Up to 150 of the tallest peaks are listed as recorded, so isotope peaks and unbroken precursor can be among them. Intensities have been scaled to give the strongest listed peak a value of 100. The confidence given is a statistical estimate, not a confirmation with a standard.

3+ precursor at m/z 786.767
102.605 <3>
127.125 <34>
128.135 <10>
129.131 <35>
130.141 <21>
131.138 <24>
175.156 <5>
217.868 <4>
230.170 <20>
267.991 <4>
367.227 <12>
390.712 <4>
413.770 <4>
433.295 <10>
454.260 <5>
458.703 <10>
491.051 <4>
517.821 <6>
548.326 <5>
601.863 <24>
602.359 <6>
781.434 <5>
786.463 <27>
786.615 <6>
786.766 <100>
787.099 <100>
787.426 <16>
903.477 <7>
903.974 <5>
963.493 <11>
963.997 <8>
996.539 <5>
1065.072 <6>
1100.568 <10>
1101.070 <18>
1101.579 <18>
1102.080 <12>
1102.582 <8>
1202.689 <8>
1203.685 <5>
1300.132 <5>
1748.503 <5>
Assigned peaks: y2 (433.295), y3 (548.326), y5++ (517.821), y7 (1202.689), y7++ (601.863), y13++ (903.477), y15++ (996.539), b1 (367.227), b2 (454.260), b14++ (963.493), b6-H2O++ (390.712), precursor+++ (786.766), cleaved tag (230.170), reporter (127.125), reporter (128.135), reporter (129.131), reporter (130.141), reporter (131.138), y7++ isotope (602.359), precursor+++ isotope (787.099), y13++ isotope (903.974), b14++ isotope (963.997), y7 isotope (1203.685)
Hits:
  [TMT6plex]-HSVSSAETQPAK[TMT6plex]EDGK[TMT6plex]	0.90
Intensity explained: 73%
Protein match: Erythrocyte membrane protein band 4.1 like 2 (EPB41L2, A0A8V0XPT4)
Protein's organism: Gallus gallus
Order not shown by the fragments: S4-Q9, P10-A11, K12-E13, G15-K16

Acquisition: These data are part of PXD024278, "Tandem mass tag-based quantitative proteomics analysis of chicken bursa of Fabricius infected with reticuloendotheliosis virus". The material is from Gallus gallus. Sample details: strain: specific-pathogen-free chicken; material: bursa of Fabricius; fraction: 5. Enzyme used for proteolysis: trypsin. Fragment spectra were generated by HCD and measured on Q Exactive Plus.